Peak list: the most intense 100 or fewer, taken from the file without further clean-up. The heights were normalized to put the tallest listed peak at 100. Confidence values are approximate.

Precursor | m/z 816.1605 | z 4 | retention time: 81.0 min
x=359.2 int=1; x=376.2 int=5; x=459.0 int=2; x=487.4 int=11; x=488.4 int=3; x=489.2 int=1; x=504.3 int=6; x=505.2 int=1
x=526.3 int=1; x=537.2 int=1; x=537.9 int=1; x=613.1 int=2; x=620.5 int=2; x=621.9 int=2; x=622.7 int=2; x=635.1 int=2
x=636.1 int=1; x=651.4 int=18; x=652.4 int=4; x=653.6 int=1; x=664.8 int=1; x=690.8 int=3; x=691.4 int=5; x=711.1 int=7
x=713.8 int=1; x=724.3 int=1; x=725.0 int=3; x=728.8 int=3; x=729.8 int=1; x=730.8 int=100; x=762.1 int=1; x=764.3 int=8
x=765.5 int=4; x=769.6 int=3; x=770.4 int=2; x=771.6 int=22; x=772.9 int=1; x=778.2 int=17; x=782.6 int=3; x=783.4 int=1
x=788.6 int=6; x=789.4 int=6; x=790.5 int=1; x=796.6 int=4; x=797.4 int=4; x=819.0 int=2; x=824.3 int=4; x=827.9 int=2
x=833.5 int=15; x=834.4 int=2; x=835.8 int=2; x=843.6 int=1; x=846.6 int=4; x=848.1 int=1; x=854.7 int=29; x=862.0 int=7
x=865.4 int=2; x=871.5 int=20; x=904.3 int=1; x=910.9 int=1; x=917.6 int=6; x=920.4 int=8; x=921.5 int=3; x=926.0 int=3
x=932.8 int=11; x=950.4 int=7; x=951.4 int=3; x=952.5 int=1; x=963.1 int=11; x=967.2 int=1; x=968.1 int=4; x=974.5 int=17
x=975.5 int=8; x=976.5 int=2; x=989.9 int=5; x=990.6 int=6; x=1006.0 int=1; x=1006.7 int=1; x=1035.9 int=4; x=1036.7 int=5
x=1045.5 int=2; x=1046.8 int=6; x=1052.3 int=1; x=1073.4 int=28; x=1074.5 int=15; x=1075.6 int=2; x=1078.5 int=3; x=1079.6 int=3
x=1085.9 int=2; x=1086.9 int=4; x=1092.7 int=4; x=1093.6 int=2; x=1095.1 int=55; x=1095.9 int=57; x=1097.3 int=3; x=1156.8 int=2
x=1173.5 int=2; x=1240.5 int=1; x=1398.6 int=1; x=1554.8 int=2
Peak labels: 376.2: y1 | 487.4: b2 or y2-NH3 | 504.3: y2 | 505.2: y2 iso1 | 651.4: y3 | 652.4: y3 iso1 | 730.8: y16³⁺ | 764.3: y4 | 765.5: y4 iso1 | 778.2: y10²⁺ | 854.7: b14²⁺ | 917.6: b6 | 932.8: y13²⁺ | 950.4: y5 | 951.4: y5 iso1 | 974.5: b7 | 975.5: b7 iso1 | 989.9: y14²⁺ | 1035.9: b17²⁺ | 1073.4: b8 | 1074.5: b8 iso1 | 1078.5: y6 | 1079.6: y6 iso1 | 1092.7: b18²⁺ | 1095.1: y16²⁺
Top candidate: [TMT6plex]-EQPFGEGVPLDGDDPEHIQWIFQK[TMT6plex] with a sodium ion in place of a proton (+21.982 Da); the site is not settled - 90%
From protein: NEDD8-activating enzyme E1 catalytic subunit (UBA3, Q8TBC4)
Species: Homo sapiens
Neutral mass: 3260.613 Da

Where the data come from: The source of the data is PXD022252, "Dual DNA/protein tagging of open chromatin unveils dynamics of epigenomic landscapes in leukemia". Taxonomy: Homo sapiens. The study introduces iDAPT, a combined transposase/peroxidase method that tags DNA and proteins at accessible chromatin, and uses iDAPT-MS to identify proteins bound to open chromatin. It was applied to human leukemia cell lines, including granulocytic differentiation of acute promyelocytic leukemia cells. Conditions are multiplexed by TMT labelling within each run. Recorded for this sample: material: nuclear lysate; extract: streptavidin enrichment of biotin-tagged chromatin proteins. Proteolysis was carried out with trypsin. Acquisition details: instrument LTQ Orbitrap, fragmentation CID. The fragment scans are low resolution (about ±0.5 m/z).